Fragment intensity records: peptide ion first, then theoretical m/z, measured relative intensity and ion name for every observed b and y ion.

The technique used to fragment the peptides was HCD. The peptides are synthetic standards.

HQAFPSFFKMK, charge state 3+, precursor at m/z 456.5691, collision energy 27
147.11 7 y1
242.62 2 b4++
266.12 23 b2
277.16 5 y4++
278.15 12 y2
291.15 5 b5++
334.66 3 b6++
337.16 39 b3
350.70 10 y5++
406.25 13 y3
442.74 29 y7++
484.23 100 b4
516.27 1 y8++
553.32 40 y4
611.30 3 b10++
615.82 1 y10++
668.32 15 b6
700.39 34 y5
787.42 36 y6
815.38 5 b7
884.47 21 y7
962.45 3 b8
1031.54 2 y8

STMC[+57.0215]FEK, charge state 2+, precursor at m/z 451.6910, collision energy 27
147.11 8 y1
189.09 27 b2
276.16 6 y2
357.65 9 y5++
408.17 6 y6++
423.22 15 y3
583.25 45 y4
714.29 100 y5
815.34 11 y6

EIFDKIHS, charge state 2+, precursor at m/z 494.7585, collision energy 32
106.05 2 y1
243.11 81 y2
243.13 45 b2
300.16 3 y5++
356.19 23 y3
373.70 46 y6++
430.24 12 y7++
442.24 15 b7++
484.29 34 y4
599.31 49 y5
746.38 100 y6
859.47 2 y7

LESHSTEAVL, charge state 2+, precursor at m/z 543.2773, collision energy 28
132.10 32 y1
231.17 12 y2
243.13 2 b2
392.68 4 b7++
428.20 15 b8++
467.22 3 b4
477.73 2 b9++
554.26 4 b5
655.30 3 b6
784.35 16 b7
843.42 1 y8
855.38 100 b8
954.45 31 b9